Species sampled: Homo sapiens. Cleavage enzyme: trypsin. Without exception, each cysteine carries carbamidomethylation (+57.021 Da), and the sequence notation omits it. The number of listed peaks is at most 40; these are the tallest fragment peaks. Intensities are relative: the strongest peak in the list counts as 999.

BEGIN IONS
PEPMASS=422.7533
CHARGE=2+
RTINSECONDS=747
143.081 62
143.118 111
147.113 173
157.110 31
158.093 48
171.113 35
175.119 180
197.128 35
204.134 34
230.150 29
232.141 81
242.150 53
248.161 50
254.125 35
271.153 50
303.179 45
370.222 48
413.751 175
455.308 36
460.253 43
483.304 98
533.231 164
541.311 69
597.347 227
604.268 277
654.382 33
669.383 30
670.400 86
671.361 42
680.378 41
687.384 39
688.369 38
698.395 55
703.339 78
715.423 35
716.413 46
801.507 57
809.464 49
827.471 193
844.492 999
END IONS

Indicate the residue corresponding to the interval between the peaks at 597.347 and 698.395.
For a gap of 101.048, the match is threonine (T), with residue mass 101.048.

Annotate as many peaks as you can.
y1 147.113, y2 248.161, b2 271.153, b3 370.222, b4 483.304, b5 597.347, b6 698.395, y2-18 230.150, b2-17 254.125, b6-18 680.378, a4 455.308, a6 670.400, prec-18(2+) 413.751

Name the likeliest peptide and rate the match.
NRVINTK, probability 0.99
Apparently also in the isolation window: AAVAGEDGR, 2+, precursor 423.21. Ions: b2 143.081, y1 175.119, y2 232.141, b3 242.150, y5 533.231, y6 604.268, y7 703.339